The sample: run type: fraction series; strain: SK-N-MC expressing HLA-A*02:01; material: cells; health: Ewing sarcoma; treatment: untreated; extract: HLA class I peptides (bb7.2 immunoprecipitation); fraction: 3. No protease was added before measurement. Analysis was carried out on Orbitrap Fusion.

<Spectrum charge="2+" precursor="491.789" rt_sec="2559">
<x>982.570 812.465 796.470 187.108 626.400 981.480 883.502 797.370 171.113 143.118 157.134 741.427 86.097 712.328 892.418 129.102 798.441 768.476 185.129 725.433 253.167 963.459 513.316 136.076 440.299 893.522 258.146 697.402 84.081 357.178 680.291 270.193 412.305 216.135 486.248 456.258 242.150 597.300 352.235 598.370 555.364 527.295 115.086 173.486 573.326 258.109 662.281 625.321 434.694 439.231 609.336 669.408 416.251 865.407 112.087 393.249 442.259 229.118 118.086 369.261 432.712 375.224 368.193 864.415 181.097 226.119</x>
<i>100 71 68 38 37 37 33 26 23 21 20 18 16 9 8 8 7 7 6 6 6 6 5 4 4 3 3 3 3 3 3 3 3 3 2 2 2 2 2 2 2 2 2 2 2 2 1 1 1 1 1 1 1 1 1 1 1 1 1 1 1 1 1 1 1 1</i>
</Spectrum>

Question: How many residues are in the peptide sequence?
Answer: A total of 10 residues.

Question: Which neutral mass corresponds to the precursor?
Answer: From (m/z − 1.00728) × 2 we get 981.563 Da.

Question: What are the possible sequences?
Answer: VAADIRVAPA - firm

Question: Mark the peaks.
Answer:
imm L/I	86.097
imm R-NH3	112.087
a(2)	143.118
b(2)	171.113
y(2)	187.108
int(DI)	229.118
b(3)	242.150
int(AAD)	258.109
y(3)	258.146
int(IR)	270.193
b(4)	357.178
int(IRV)	369.261
int(IRVA)	440.299
y(9)++	442.259
int(ADIR)	456.258
y(5)	513.316
b(6)-NH3	609.336
y(6)	626.400
b(7)	725.433
y(7)	741.427
a(8)	768.476
b(8)	796.470
y(8)	812.465
y(9)	883.502
b(9)	893.522
parent	982.570

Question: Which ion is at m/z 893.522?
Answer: That's b(9) at m/z 893.522, in other words the first 9 residues (VAADIRVAP), charge 1+.